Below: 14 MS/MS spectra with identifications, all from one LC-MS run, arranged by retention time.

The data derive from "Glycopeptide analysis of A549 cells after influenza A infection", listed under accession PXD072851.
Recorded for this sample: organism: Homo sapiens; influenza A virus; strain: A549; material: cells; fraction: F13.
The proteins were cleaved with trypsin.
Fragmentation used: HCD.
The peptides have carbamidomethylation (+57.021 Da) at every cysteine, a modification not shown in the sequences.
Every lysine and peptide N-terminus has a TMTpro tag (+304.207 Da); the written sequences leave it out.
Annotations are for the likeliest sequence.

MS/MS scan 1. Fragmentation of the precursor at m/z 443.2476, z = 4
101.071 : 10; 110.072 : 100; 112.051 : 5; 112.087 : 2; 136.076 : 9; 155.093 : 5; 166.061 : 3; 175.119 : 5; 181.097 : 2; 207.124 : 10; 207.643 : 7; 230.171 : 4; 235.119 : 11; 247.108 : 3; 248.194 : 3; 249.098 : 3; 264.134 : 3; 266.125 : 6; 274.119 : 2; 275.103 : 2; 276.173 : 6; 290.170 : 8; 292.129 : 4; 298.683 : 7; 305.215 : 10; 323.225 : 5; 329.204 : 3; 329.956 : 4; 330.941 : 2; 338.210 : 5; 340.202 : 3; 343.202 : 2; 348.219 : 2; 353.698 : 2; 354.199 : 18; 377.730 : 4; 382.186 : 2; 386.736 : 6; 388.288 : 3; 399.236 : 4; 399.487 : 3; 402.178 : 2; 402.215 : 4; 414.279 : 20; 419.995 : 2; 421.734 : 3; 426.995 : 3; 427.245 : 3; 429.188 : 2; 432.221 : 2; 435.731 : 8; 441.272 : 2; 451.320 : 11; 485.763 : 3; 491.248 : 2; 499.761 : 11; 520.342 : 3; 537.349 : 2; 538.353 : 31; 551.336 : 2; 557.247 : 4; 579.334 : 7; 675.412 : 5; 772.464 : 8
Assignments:
101.071 immonium Q
110.072 immonium H
136.076 immonium Y
207.124 internal-PH-28
235.119 internal-PH
264.134 internal-QY-28
266.125 internal-HQ
290.170 b2^2
292.129 internal-QY
305.215 cleaved tag
329.204 y3-18^2
338.210 y3^2
354.199 b3^2
377.730 y4-18^2
386.736 y4^2
414.279 a1
429.188 internal-HQY
435.731 b4^2
451.320 y1
491.248 b5-17^2
499.761 b5^2
520.342 y2-18
538.353 y2
551.336 a2
557.247 internal-HQYQ
579.334 b2
675.412 y3
772.464 y4
First choice: HHQYQPHSK
Confidence: 0.99
Other possibilities: n/a
Calculated monoisotopic mass: 1768.9618 Da | Explained intensity: 73% | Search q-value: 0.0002 | Protein's organism: Homo sapiens

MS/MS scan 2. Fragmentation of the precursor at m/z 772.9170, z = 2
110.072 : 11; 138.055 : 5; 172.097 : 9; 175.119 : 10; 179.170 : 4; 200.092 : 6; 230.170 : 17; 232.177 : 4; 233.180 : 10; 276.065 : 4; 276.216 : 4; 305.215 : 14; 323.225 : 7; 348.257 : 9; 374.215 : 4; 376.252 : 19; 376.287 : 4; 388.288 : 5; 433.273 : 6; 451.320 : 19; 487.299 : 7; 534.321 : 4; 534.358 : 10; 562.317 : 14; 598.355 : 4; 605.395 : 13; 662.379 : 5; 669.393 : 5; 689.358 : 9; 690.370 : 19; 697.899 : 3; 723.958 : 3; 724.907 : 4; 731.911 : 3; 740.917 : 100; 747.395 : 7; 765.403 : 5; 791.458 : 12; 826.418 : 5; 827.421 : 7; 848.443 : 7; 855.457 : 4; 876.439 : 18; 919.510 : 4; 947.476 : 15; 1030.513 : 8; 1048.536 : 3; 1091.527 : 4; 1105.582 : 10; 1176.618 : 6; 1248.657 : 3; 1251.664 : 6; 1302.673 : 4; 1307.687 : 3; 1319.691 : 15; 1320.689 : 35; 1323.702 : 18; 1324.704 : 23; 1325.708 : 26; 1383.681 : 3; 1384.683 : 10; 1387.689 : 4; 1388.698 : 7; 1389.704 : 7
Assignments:
305.215 cleaved tag
348.257 a1
376.252 b1
433.273 b2
451.320 y1
534.321 a3
534.358 y2-64
562.317 b3
598.355 y2
605.395 y3-64
662.379 a4
669.393 y3
690.370 b4
740.917 precursor-64^2
747.395 b5
791.458 y5-64
848.443 a6
855.457 y5
876.439 b6
947.476 b7
1030.513 b8-64
1105.582 y8-64
First choice: AGEQGEAM[+15.9949]K
Confidence: 0.99
Other possibilities: n/a
Calculated monoisotopic mass: 1543.8161 Da | Explained intensity: 49% | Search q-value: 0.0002 | Protein's organism: Homo sapiens

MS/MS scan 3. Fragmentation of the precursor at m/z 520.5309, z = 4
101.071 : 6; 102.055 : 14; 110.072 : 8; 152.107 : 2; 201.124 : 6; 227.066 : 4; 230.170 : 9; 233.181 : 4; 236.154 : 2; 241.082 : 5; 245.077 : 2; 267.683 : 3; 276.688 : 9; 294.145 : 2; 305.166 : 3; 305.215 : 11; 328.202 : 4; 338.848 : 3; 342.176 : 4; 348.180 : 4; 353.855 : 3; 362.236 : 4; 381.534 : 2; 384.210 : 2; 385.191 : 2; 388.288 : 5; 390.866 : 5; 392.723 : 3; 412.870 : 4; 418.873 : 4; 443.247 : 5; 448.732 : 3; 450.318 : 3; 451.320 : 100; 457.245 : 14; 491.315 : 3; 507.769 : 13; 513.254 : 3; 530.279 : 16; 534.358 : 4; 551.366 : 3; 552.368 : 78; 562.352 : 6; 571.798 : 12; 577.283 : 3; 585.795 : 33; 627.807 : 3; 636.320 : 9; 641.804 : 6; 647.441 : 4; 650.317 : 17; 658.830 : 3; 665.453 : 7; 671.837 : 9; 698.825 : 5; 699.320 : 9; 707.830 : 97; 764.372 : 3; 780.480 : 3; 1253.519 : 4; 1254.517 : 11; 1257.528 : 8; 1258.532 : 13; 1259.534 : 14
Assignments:
101.071 immonium Q
102.055 immonium E
110.072 immonium H
227.066 internal-ED-18
245.077 internal-ED
267.683 y2-18^2
276.688 y2^2
305.166 b5^3
305.215 cleaved tag
328.202 b3^2
348.180 b6^3
362.236 b1
384.210 b4-17^2
390.866 b7^3
392.723 b4^2
448.732 b5-17^2
451.320 y1
457.245 b5^2
513.254 b6-17^2
534.358 y2-18
552.368 y2
577.283 b7-17^2
585.795 b7^2
641.804 b8-17^2
647.441 y3-18
650.317 b8^2
665.453 y3
698.825 b9-18^2
699.320 b9-17^2
707.830 b9^2
764.372 b10^2
780.480 y4
First choice: GHREEEQEDLTK
Confidence: 0.99
Other possibilities: n/a
Calculated monoisotopic mass: 2078.0889 Da | Explained intensity: 71% | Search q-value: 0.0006 | Protein's organism: Homo sapiens

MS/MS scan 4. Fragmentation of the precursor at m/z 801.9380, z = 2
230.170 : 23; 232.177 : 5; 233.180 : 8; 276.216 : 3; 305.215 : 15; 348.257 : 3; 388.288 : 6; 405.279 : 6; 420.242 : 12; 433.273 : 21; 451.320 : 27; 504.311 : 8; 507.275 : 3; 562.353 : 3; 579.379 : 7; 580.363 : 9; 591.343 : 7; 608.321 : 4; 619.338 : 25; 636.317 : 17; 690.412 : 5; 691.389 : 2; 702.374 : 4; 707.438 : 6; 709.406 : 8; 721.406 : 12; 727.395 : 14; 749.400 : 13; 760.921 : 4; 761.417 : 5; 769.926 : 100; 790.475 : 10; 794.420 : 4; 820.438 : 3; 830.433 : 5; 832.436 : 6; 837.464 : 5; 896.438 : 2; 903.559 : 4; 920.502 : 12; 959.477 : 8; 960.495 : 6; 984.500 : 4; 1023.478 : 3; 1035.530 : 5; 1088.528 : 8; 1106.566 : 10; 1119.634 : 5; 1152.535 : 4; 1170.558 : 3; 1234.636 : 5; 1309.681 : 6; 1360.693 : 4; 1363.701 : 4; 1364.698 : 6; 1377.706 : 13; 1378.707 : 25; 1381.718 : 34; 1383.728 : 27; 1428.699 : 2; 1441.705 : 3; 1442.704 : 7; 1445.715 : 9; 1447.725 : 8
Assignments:
305.215 cleaved tag
420.242 b1
451.320 y1
507.275 b2
562.353 y2-17
579.379 y2
608.321 a3
636.317 b3
690.412 y3-17
707.438 y3
721.406 a4
749.400 b4
790.475 y4-64
832.436 b5-64
896.438 b5
903.559 y5-64
960.495 b6-64
1119.634 y7-64
First choice: DSEIM[+15.9949]QQK
Confidence: 0.99
Other possibilities: n/a
Calculated monoisotopic mass: 1601.8580 Da | Explained intensity: 24% | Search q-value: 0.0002 | Protein's organism: Homo sapiens
Likely also present: QADM[+15.9949]QEEK [z=2] - b2 504.311, y2 580.363, b3 619.338, y3 709.406, y4 837.464, y5 984.500, b6 1023.478, y7 1170.558

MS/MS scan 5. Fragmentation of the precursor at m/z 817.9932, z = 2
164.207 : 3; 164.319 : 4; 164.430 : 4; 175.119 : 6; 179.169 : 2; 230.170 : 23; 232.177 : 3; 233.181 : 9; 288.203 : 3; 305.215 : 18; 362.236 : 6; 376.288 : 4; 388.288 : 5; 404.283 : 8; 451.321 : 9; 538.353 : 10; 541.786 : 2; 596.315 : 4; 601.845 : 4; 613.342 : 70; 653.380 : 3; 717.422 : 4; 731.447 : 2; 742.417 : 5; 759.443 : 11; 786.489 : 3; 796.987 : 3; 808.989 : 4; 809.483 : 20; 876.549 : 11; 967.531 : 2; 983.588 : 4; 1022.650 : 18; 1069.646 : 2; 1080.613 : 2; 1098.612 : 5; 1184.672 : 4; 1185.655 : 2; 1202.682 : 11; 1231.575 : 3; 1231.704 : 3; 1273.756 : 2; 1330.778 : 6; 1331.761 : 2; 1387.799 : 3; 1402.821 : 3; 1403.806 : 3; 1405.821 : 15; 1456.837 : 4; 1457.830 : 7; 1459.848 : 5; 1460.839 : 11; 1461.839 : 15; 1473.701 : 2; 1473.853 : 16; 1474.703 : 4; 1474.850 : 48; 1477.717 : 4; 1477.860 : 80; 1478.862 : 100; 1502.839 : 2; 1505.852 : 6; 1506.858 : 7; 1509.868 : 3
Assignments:
305.215 cleaved tag
362.236 b1
451.321 y1
538.353 y2
731.447 a5
742.417 b5-17
759.443 b5
808.989 precursor-18^2
809.483 precursor-17^2
876.549 y5
967.531 b7-17
1080.613 b8-17
1184.672 b9
1273.756 y9
First choice: GPGSRPQISK
Confidence: 0.90
Other possibilities: n/a
Calculated monoisotopic mass: 1633.9761 Da | Explained intensity: 16% | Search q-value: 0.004 | Protein's organism: Homo sapiens

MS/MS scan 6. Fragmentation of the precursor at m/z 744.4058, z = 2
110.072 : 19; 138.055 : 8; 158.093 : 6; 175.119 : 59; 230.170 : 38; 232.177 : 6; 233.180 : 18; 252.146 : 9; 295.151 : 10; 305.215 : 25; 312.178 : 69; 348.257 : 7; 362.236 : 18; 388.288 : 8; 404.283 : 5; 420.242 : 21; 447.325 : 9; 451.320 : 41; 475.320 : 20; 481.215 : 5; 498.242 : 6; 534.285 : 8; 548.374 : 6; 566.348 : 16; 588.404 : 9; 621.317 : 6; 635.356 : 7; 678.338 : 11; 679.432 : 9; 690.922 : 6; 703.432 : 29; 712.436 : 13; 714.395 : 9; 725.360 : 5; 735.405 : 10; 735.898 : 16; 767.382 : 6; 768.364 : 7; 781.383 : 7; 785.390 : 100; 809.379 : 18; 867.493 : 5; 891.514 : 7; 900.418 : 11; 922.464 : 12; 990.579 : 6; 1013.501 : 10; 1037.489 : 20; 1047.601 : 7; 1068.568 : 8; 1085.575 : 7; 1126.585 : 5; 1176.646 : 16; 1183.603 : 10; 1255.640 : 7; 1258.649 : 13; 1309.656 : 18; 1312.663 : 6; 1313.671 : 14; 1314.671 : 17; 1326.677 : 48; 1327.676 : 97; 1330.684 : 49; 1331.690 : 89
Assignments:
110.072 immonium H
158.093 y1-17
175.119 y1
295.151 y2-17
305.215 cleaved tag
312.178 y2
362.236 b1
447.325 a2
475.320 b2
481.215 y4-17
498.242 y4
588.404 b3
703.432 b4
735.405 precursor-18^2
735.898 precursor-17^2
767.382 y7-18
768.364 y7-17
785.390 y7
891.514 b6
900.418 y8
990.579 b7
1013.501 y9
1047.601 b8
1126.585 y10
1176.646 b9
First choice: GIIDSTVGEHR
Confidence: 0.90
Other possibilities: n/a
Calculated monoisotopic mass: 1486.8064 Da | Explained intensity: 41% | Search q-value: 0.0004 | Protein's organism: Homo sapiens

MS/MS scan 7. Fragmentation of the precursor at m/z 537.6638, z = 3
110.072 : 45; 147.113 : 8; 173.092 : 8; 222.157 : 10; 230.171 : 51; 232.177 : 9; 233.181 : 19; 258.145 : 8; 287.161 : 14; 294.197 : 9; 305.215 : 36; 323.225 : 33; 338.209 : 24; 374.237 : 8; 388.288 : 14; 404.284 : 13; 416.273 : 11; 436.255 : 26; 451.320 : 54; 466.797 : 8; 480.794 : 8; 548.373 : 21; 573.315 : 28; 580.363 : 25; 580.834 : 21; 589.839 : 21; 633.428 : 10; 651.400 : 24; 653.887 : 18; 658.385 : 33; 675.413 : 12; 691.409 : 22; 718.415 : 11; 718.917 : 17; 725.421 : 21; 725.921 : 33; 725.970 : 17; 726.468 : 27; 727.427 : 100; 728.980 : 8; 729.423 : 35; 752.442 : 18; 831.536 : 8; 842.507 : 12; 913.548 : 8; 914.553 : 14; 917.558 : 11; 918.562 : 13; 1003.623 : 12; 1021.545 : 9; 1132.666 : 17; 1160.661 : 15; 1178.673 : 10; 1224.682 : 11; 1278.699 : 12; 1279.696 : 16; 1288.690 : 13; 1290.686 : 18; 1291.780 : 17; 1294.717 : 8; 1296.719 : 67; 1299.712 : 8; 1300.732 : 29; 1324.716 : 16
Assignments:
305.215 cleaved tag
338.209 b3^2
404.284 b1
451.320 y1
480.794 b6^2
580.363 y2
580.834 b8^2
651.400 y3
658.385 b3-17
675.413 b3
729.423 b4-17
752.442 y4
842.507 b5-17
918.562 y6-18
1132.666 a8
1160.661 b8
First choice: VRDALTAEK
Confidence: 0.99
Other possibilities: n/a
Calculated monoisotopic mass: 1609.9649 Da | Explained intensity: 28% | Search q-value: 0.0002 | Protein's organism: Homo sapiens

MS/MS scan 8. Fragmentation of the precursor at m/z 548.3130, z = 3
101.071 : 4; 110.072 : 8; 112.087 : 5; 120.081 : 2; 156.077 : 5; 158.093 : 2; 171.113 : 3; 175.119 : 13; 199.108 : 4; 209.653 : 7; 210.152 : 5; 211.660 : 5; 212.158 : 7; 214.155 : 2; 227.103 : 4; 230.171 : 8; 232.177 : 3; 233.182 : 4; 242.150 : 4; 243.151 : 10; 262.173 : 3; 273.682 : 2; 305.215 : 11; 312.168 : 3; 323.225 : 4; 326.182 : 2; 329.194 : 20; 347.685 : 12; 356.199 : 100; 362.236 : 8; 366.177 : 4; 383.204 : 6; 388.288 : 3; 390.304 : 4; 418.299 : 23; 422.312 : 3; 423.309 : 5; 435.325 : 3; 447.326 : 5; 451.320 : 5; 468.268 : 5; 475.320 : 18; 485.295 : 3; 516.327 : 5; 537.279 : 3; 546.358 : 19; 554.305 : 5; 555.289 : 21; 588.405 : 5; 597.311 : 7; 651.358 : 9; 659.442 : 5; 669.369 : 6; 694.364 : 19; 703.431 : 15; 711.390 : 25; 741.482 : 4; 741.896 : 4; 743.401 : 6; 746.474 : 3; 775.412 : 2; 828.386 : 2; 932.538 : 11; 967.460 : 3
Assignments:
101.071 immonium Q
112.087 immonium R-17
158.093 y1-17
175.119 y1
199.108 internal-PE-28
214.155 internal-QL-28
227.103 internal-PE
242.150 internal-QL
243.151 y4^2
305.215 cleaved tag
312.168 y3-17
329.194 y3
347.685 y6-17^2
356.199 y6^2
383.204 internal-PER
390.304 a1
418.299 b1
468.268 y4-17
485.295 y4
537.279 internal-PERPG
546.358 b2
597.311 y5-17
659.442 b3
694.364 y6-17
711.390 y6
746.474 b4
932.538 b6
967.460 y9-17
First choice: LQLSADPERPGR
Confidence: 0.99
Other possibilities: n/a
Calculated monoisotopic mass: 1641.9123 Da | Explained intensity: 62% | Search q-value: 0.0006 | Protein's organism: Homo sapiens

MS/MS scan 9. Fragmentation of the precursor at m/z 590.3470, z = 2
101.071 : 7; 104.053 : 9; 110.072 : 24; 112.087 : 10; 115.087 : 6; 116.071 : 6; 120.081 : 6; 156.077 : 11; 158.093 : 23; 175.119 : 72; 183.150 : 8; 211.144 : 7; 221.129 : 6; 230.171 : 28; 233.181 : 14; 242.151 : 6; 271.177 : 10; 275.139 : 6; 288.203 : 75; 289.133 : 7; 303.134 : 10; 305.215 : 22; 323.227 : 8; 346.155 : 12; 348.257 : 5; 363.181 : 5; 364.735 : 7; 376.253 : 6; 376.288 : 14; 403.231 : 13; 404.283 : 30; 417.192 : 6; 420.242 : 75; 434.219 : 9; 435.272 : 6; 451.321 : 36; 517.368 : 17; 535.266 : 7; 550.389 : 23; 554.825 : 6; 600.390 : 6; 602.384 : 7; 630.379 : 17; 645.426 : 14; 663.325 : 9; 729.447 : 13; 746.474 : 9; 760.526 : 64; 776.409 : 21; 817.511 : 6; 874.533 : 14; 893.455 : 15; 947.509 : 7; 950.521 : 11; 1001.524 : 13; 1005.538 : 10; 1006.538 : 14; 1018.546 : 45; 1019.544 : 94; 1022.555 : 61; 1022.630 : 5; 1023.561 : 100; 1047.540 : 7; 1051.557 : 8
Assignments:
101.071 immonium Q
104.053 immonium M
112.087 immonium R-17
158.093 y1-17
175.119 y1
289.133 y2-17
305.215 cleaved tag
346.155 y3-17
363.181 y3
376.288 a1
404.283 b1
417.192 y4-17
434.219 y4
517.368 b2
535.266 y5
645.426 b3
663.325 y6
729.447 b4-17
746.474 b4
776.409 y7
817.511 b5
874.533 b6
First choice: VLQTAGMR
Confidence: 0.99
Other possibilities: n/a
Calculated monoisotopic mass: 1178.6766 Da | Explained intensity: 28% | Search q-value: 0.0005 | Protein's organism: Homo sapiens

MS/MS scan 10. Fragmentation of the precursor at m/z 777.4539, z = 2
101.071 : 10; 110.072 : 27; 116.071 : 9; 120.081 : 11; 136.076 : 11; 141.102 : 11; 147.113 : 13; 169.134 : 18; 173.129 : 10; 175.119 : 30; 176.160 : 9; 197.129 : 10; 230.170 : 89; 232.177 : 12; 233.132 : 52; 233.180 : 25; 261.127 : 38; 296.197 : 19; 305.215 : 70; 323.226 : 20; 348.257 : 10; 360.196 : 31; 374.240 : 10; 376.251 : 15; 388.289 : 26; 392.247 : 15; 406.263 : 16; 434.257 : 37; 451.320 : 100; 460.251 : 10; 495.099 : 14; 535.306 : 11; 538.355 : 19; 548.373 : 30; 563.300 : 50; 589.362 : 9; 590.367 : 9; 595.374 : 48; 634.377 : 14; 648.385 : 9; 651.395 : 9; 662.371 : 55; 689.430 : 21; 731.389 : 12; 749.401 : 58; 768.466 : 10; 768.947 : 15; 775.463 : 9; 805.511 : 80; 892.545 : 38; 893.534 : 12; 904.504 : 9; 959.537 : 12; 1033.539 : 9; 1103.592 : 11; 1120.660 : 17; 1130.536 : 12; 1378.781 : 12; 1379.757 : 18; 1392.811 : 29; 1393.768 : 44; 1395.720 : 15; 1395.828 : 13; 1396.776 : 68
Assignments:
305.215 cleaved tag
406.263 a1
434.257 b1
451.320 y1
535.306 a2
538.355 y2
563.300 b2
595.374 y3
634.377 a3
662.371 b3
731.389 b4-18
749.401 b4
768.947 precursor-17^2
805.511 y5
892.545 y6
959.537 b6
1103.592 b8
1120.660 y8
First choice: EEVSPLGSK
Confidence: 0.99
Other possibilities: n/a
Calculated monoisotopic mass: 1552.8958 Da | Explained intensity: 42% | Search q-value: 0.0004 | Protein's organism: Homo sapiens

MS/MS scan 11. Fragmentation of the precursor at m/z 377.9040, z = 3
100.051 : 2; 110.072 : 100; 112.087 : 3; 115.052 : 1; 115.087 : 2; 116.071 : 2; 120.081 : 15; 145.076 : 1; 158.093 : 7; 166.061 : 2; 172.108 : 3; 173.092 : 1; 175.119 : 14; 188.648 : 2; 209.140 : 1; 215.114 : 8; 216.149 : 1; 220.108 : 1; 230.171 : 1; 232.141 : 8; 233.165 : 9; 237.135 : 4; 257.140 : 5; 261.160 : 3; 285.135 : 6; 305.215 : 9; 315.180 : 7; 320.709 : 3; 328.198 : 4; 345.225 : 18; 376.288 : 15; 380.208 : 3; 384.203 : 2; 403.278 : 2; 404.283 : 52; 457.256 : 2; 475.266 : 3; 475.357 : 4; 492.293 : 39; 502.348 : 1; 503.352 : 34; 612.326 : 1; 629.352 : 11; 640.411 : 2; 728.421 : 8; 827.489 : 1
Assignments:
110.072 immonium H
112.087 immonium R-17
120.081 immonium F
158.093 y1-17
175.119 y1
209.140 internal-VH-28
215.114 y2-17
232.141 y2
233.165 internal-FL-28
237.135 internal-VH
257.140 internal-HF-28
261.160 internal-FL
285.135 internal-HF
305.215 cleaved tag
315.180 y5^2
320.709 b3^2
328.198 y3-17
345.225 y3
376.288 a1
384.203 internal-VHF
404.283 b1
475.266 y4-17
475.357 a2
492.293 y4
503.352 b2
612.326 y5-17
629.352 y5
640.411 b3
728.421 y6
First choice: VVHFLGR
Confidence: 0.99
Other possibilities: n/a
Calculated monoisotopic mass: 1130.6885 Da | Explained intensity: 93% | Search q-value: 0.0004 | Protein's organism: Homo sapiens

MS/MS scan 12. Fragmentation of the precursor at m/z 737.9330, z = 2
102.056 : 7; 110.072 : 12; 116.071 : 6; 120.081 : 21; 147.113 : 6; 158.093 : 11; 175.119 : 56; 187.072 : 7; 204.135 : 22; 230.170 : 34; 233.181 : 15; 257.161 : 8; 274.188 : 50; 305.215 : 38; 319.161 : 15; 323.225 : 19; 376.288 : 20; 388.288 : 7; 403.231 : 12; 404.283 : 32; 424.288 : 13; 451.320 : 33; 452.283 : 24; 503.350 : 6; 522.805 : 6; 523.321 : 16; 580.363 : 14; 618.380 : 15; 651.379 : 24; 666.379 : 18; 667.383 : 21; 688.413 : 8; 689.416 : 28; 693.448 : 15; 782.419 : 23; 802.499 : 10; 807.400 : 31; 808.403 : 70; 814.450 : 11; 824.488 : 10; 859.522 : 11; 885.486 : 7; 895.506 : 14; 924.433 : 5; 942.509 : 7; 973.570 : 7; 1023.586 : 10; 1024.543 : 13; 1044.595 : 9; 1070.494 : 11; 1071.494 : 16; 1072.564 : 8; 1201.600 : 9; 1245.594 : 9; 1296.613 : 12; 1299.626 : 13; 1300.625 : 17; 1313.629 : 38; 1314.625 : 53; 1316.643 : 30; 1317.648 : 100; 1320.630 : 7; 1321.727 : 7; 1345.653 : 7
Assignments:
102.056 immonium E
120.081 immonium F
305.215 cleaved tag
424.288 a1
451.320 y1
452.283 b1
523.321 b2
580.363 y2
651.379 b3
693.448 y3
782.419 b4
824.488 y4
895.506 b5
1023.586 y6
1024.543 b6
First choice: FAQMLEK
Confidence: 0.99
Other possibilities: n/a
Calculated monoisotopic mass: 1473.8511 Da | Explained intensity: 23% | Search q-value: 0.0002 | Protein's organism: Homo sapiens

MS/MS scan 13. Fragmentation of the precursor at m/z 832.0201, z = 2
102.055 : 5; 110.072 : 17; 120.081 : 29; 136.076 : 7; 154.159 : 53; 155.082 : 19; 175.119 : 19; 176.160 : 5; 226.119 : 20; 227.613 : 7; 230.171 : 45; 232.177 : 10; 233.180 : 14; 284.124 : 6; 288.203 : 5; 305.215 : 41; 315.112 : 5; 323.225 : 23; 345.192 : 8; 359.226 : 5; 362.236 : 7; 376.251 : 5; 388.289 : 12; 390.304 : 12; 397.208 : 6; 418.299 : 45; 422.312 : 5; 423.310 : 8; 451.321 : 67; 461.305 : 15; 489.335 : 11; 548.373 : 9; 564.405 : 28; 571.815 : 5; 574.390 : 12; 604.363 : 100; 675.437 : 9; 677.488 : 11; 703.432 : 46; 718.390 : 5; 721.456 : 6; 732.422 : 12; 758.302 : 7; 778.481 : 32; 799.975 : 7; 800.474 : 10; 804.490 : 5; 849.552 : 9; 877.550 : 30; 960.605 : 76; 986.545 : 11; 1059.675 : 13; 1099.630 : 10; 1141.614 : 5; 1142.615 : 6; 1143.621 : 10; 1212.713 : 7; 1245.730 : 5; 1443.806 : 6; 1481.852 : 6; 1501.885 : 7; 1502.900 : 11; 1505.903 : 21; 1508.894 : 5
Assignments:
102.055 immonium E
155.082 internal-PG
284.124 internal-PGE
305.215 cleaved tag
390.304 a1
397.208 internal-PGEI
418.299 b1
451.321 y1
489.335 b2
564.405 y2
604.363 b3
675.437 a4
677.488 y3
703.432 b4
960.605 y6
986.545 b7
1059.675 y7
1099.630 b8
1212.713 b9
1245.730 y9
First choice: LADVPGEILK
Confidence: 0.99
Other possibilities: n/a
Calculated monoisotopic mass: 1662.0213 Da | Explained intensity: 49% | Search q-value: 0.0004 | Protein's organism: Homo sapiens

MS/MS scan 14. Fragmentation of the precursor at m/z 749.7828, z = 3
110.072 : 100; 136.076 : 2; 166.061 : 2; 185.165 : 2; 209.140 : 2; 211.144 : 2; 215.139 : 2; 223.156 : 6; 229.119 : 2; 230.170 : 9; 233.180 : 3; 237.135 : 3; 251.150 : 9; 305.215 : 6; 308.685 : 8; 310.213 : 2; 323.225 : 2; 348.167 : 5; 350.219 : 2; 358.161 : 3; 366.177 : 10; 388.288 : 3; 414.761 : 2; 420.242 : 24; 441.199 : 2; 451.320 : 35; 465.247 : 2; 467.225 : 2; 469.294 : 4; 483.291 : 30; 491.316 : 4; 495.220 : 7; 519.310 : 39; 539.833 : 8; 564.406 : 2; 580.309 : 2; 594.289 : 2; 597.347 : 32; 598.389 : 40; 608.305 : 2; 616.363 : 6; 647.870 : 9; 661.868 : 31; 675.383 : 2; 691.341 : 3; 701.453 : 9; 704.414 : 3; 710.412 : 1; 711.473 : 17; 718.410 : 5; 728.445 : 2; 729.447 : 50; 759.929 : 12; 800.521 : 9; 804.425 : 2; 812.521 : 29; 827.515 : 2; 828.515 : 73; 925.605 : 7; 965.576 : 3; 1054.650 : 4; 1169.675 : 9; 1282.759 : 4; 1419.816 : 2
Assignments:
110.072 immonium H
209.140 internal-VH-28
211.144 internal-PL
215.139 internal-IT
223.156 internal-HL-28
229.119 internal-LD
237.135 internal-VH
251.150 internal-HL
305.215 cleaved tag
310.213 internal-VPL
350.219 internal-LVH
358.161 internal-LDE
366.177 internal-HLD
420.242 b1
451.320 y1
465.247 internal-VHLD
483.291 b6^2
491.316 a2
495.220 internal-HLDE
519.310 b2
539.833 b7^2
597.347 b8^2
598.389 y2
616.363 b3
661.868 b9^2
675.383 internal-PLVHLD
701.453 a4
710.412 y9^2
711.473 y3
718.410 b10^2
729.447 b4
759.929 b11-18^2
800.521 a5
812.521 y4
828.515 b5
925.605 y5
965.576 b6
1054.650 y6
1169.675 y7
1282.759 y8
1419.816 y9
First choice: DVPLVHLDEITLFK
Confidence: 0.99
Other possibilities: n/a
Calculated monoisotopic mass: 2246.3172 Da | Explained intensity: 90% | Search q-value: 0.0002 | Protein's organism: Homo sapiens